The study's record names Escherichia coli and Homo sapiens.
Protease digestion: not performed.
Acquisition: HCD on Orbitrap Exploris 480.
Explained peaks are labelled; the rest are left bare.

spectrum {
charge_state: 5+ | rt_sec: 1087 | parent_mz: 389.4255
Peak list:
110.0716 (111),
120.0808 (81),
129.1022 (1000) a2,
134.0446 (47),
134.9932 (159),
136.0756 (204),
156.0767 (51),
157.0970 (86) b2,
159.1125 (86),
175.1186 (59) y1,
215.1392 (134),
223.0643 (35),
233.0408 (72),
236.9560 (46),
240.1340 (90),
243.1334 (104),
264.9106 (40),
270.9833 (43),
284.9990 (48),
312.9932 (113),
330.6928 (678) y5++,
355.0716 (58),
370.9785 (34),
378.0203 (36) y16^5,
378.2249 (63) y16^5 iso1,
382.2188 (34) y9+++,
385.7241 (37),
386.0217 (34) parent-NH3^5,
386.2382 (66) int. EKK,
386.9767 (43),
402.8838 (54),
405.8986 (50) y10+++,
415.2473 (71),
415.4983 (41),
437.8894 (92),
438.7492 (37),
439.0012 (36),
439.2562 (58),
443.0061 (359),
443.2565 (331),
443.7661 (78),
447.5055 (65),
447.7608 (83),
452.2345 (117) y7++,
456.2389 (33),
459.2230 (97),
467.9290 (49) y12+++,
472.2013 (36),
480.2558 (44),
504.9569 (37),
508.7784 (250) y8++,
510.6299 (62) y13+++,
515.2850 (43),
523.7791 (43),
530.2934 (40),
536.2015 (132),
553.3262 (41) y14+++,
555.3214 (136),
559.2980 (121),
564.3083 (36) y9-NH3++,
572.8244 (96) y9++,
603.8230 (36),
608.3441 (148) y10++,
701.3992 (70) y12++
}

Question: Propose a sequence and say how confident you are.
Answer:
1) GVEKKSVAKLQDERTVR (prob. 99%)